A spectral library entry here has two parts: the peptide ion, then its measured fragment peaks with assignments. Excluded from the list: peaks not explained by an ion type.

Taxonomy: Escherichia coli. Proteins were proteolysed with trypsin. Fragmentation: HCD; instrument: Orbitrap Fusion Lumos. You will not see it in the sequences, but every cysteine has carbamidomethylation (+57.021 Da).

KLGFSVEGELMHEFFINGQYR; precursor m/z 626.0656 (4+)
175.120 7 (y1); 242.187 14 (b2); 319.158 9 (y5++); 338.184 9 (y2); 375.700 8 (y6++)
523.264 32 (y4); 533.310 12 (b5); 596.316 26 (b11++); 620.281 13 (y5-NH3); 621.562 20 (precursor-H2O++++)
621.813 30 (precursor-NH3++++); 622.062 21 (precursor-NH3++++ isotope); 632.379 15 (b6); 637.308 82 (y5); 729.362 31 (b13++)
733.365 9 (y6-NH3); 750.392 12 (y6); 802.896 53 (b14++); 870.915 12 (y14++); 876.430 100 (b15++)
926.926 11 (y15-NH3++); 932.972 23 (b16++)
Reliability: high

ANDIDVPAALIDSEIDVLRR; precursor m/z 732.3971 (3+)
169.061 3 (b2-NH3); 175.120 2 (y1); 186.088 10 (b2); 201.124 2 (int. DI-CO); 229.119 1 (int. DI)
230.078 2 (int. ND); 283.105 1 (b3-H2O); 284.089 3 (b3-NH3); 301.115 27 (b3); 344.147 2 (int. DID)
386.205 7 (a4); 397.173 3 (b4-NH3); 414.200 7 (b4); 494.285 3 (y8++); 511.217 1 (b5-H2O)
512.201 3 (b5-NH3); 529.227 5 (b5); 543.375 4 (y4); 581.332 2 (int. PAALID); 600.301 1 (a6)
611.269 3 (b6-NH3); 628.296 6 (b6); 664.883 1 (y11++); 700.402 2 (y12++); 708.718 1 (y19+++)
726.394 4 (precursor-H2O+++); 735.920 2 (y13++); 775.936 2 (y14-NH3++); 784.446 96 (y14++); 833.981 25 (y15++)
882.489 1 (y16-H2O++); 891.494 100 (y16++); 948.037 27 (y17++); 987.561 4 (y8); 1005.550 36 (y18++)
Reliability: high